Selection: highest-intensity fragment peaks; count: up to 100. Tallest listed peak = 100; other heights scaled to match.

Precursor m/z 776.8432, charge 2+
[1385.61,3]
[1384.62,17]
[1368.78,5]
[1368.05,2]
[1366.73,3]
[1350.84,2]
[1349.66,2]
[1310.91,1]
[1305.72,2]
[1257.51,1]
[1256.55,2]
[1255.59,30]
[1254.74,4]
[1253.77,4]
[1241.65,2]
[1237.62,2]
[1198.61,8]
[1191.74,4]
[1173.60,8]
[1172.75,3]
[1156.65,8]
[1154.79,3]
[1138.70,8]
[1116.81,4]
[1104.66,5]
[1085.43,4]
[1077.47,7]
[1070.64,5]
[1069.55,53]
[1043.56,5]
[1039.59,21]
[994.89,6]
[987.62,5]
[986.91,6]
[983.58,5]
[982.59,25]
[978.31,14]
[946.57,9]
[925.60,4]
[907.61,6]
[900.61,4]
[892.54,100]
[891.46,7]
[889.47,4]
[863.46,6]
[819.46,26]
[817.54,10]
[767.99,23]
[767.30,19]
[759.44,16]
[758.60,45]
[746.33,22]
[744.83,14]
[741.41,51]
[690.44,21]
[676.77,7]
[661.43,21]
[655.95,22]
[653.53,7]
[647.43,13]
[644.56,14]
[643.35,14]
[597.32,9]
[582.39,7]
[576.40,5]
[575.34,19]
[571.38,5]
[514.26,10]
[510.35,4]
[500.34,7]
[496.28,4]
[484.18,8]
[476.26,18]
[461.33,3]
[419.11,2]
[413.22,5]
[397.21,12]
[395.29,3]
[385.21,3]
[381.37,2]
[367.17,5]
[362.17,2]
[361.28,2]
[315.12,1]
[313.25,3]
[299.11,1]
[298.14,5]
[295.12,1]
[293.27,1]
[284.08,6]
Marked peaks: 295.12 [y2-H2O]; 298.14 [b3]; 313.25 [y2]; 476.26 [y3]; 484.18 [b5]; 571.38 [b6]; 575.34 [y4]; 576.40 [y4 13C]; 690.44 [y5]; 741.41 [y12++]; 767.99 [precursor-H2O++]; 819.46 [y6]; 863.46 [b8]; 978.31 [b9]; 982.59 [y7]; 983.58 [y7 13C]; 1069.55 [y8]; 1070.64 [y8 13C]; 1077.47 [b10]; 1198.61 [y9]; 1237.62 [y10-H2O]; 1255.59 [y10]; 1256.55 [y10 13C]; 1384.62 [y11]; 1385.61 [y11 13C]
Best hit: APEGESYEDVYQR(+10.01)
Conf.: firm
PTMs: a heavy SILAC label on R13 | Error: +0.1 ppm | Intensity explained: 39% | Organism: Staphylococcus aureus | Observed mass: 1551.672 Da

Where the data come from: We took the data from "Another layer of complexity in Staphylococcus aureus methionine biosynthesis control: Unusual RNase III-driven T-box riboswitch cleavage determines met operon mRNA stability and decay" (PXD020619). Sample from Staphylococcus aureus subsp. aureus str. Newman. Sample details: strain: Newman; material: cells; medium: chemically defined medium without methionine; treatment: methionine addition after methionine deprivation; dose: 10 mM methionine. The protease used was trypsin. Fragment tolerance: 0.5 m/z.